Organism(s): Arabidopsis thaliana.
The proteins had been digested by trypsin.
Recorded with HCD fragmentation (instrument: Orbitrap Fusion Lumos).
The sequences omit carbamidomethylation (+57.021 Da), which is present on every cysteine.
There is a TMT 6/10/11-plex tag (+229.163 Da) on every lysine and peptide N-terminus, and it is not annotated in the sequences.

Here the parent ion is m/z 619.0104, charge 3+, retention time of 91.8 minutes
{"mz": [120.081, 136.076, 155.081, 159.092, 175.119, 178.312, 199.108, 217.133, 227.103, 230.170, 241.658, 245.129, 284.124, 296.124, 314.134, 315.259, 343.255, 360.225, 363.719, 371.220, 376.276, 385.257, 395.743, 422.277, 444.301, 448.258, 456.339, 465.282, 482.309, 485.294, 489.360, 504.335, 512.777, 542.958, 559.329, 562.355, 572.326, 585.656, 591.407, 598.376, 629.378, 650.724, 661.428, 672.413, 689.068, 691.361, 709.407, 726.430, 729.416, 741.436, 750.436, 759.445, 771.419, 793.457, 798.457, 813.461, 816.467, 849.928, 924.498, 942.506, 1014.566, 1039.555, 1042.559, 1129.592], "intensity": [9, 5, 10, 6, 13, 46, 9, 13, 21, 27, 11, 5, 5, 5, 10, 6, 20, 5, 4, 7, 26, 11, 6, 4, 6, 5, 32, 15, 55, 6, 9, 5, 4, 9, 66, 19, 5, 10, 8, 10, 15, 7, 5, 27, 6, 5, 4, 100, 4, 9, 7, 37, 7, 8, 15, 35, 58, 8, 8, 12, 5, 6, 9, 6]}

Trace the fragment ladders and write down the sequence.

Precursor (3+) at m/z 619.0104: neutral mass 1854.009 Da.

Stepping through the y ions from the C-terminus, beginning from water plus a proton (19.018):
y1 175.119: +156.101 = R
y3 385.257: +210.138 = a gap that fits L/I + P (order open)
y4 482.309: +97.052 = P
y5 629.378: +147.069 = F
y6 726.430: +97.052 = P
y7 813.461: +87.031 = S
y8 942.506: +129.045 = E
y9 1039.555: +97.049 = P
Going from the last y ion to the whole peptide (MH+): 815.46 = a gap that this step does not resolve

From a start of one proton (1.007), the b ions read from the N-terminal end:
b1 343.255: +342.248 = L/I with the terminal +229.16
b2 444.301: +101.046 = T
b3 559.329: +115.028 = D
b4 672.413: +113.084 = L/I
b5 759.445: +87.032 = S
b6 816.467: +57.022 = G
b8 1042.559: +226.092 = a gap that fits E + P (order open)
b9 1129.592: +87.033 = S

Partial sequence: LTDLSGPESPFP<gap 210.138>R. Mass does not tell L from I, so L stands for either.

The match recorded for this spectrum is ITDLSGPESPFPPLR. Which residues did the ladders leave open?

Gap 210.138 -> PL (210.137)
Its calculated mass is 1854.009 Da, and the precursor gives 1854.009.

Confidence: 99%
Fragment ions: {"immonium F": 120.081, "internal-GP": 155.081, "y1+": 175.119, "internal-PE-CO": 199.108, "internal-PF-CO": 217.133, "internal-PE": 227.103, "whole tag": 230.170, "y4++": 241.658, "internal-PF": 245.129, "internal-GPE": 284.124, "internal-PES-H2O": 296.124, "internal-PES": 314.134, "a1+": 315.259, "b1+": 343.255, "y6++": 363.719, "y3+": 385.257, "b2+": 444.301, "y4-NH3+": 465.282, "y4+": 482.309, "b3+": 559.329, "y5+": 629.378, "b4+": 672.413, "y6-NH3+": 709.407, "y6+": 726.430, "b5-H2O+": 741.436, "b5+": 759.445, "b6-H2O+": 798.457, "y7+": 813.461, "b6+": 816.467, "y8-H2O+": 924.498, "y8+": 942.506, "a8+": 1014.566, "y9+": 1039.555, "b8+": 1042.559, "b9+": 1129.592}